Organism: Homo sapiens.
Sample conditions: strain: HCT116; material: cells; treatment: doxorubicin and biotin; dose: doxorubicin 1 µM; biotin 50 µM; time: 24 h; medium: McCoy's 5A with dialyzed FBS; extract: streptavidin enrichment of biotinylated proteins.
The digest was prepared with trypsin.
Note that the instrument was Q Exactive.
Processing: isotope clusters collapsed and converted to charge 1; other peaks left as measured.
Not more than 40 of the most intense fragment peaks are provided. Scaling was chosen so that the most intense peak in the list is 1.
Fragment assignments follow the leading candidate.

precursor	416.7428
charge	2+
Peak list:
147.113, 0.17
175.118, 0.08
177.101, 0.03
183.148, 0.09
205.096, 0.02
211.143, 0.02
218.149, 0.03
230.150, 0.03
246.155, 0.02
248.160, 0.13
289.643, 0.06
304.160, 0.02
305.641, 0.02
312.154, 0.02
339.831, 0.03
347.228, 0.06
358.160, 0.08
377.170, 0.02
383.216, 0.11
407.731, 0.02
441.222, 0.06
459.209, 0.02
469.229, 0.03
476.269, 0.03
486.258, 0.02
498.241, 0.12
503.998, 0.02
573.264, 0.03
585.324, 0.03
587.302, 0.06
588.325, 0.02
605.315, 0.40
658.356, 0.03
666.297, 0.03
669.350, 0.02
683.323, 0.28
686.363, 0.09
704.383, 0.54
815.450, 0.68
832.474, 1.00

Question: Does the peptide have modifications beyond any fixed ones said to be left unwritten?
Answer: No, none to report.

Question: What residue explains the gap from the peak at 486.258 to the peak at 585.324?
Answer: The residue mass of valine (V) is 99.068, which matches the gap of 99.066.

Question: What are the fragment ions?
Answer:
| m/z | ion |
|---|---|
| 147.113 | y(1)+ |
| 211.143 | b(2)-NH3+ |
| 230.150 | y(2)-H2O+ |
| 248.160 | y(2)+ |
| 347.228 | y(3)+ |
| 358.160 | int(VEE) |
| 459.209 | int(EEVT) |
| 469.229 | b(4)-NH3+ |
| 476.269 | y(4)+ |
| 486.258 | b(4)+ |
| 585.324 | b(5)+ |
| 587.302 | y(5)-H2O+ |
| 605.315 | y(5)+ |
| 669.350 | b(6)-NH3+ |
| 704.383 | y(6)+ |
| 832.474 | precursor+ |

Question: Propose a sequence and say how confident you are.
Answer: {"KVEEVTK": 0.99}

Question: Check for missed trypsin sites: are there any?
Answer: 1 missed, following K1.